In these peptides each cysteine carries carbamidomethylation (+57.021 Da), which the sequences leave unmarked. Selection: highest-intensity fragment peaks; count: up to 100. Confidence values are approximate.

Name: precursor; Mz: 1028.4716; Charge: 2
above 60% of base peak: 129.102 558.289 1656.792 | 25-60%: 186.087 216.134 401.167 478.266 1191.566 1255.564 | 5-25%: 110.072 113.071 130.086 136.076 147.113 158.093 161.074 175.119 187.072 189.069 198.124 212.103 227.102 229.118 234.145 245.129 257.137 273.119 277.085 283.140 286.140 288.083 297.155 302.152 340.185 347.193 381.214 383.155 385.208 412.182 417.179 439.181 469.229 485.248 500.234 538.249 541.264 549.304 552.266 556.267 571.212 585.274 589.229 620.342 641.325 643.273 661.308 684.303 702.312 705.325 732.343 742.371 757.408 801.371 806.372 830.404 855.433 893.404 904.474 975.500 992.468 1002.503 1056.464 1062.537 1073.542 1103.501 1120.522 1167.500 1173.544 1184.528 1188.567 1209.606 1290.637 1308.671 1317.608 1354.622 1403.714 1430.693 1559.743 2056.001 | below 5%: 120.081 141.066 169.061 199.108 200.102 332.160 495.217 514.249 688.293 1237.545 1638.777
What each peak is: y1 = 147.113; y3 = 347.193; y5 = 558.289; y6 = 705.325; y7 = 806.372; y8 = 893.404; y9 = 1056.464; y10 = 1184.528; y11 = 1255.564; y12 = 1354.622; b2 = 189.069; b3 = 302.152; b4 = 417.179; b6 = 589.229; b7 = 702.312; y1-H2O = 129.102; y1-NH3 = 130.086; y5-NH3 = 541.264; y6-CH4SO = 641.325; y6-NH3 = 688.293; y7-CH4SO = 742.371; y9-CH4SO = 992.468; y10-CH4SO = 1120.522; y10-NH3 = 1167.500; y11-CH4SO = 1191.566; y11-H2O = 1237.545; y12-CH4SO = 1290.637; y13-CH4SO = 1403.714; b7-H2O = 684.303; a2 = 161.074; int(PNA) = 283.140; int(LDG) = 286.140; int(DGD) = 288.083; int(GDLV) = 385.208; int(LDGD) = 401.167; int(PNAE) = 412.182; Y immonium = 136.076
Best candidate: GMLDGDLVAQYSTM(ox)PNAEK - very high
Mass error: -0.1 ppm | Cleavages seen: 14 of 18 | Measured neutral mass: 2054.929 Da

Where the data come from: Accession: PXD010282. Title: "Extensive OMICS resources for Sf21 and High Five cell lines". Species listed for the study: Spodoptera frugiperda and Trichoplusia ni. Recorded for this sample: strain: Sf21; material: cells; extract: tryptic peptides, high pH reversed-phase prefractionated; method: MaxQuant Andromeda peak list, HCD FTMS. Peptides were produced with trypsin as the protease. Where isotope peaks gave a fragment's charge, it was converted to its singly charged m/z.